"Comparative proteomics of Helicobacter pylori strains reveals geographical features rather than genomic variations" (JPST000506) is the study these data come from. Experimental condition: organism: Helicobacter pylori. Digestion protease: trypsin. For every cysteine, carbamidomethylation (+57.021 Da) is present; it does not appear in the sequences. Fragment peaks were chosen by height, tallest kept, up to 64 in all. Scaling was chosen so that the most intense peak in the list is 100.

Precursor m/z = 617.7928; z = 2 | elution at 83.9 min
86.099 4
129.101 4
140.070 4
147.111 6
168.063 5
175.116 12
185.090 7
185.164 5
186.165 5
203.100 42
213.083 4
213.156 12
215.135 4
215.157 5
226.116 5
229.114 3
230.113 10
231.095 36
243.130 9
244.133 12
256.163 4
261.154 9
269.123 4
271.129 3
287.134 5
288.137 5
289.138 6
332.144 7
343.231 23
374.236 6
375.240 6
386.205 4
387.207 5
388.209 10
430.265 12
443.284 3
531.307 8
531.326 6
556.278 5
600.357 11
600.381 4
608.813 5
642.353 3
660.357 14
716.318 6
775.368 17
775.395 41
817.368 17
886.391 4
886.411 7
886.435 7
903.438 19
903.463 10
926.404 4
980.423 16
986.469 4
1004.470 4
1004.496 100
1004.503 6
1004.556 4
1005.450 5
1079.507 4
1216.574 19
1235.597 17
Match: TETQDETSPVK - 99%
Chemical formula: C50H83N13O23
Theoretical neutral mass: 1233.5725 Da
Matched intensity: 51%
Backbone bonds with an ion: 8 of 10
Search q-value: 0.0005
Measured neutral mass: 1233.571 Da
Order taken from the database: T1-E2, P9-V10
Interpreted peaks:
y1-H2O: 129.101
y1: 147.111
SP internal: 185.090
a2: 203.100
TQ internal: 230.113
b2: 231.095
b3: 332.144
y3: 343.231
y4: 430.265
y5: 531.307
y6-H2O: 642.353
y6: 660.357
y7: 775.395
y8-NH3: 886.411
y8: 903.438
y9-H2O: 986.469
y9: 1004.496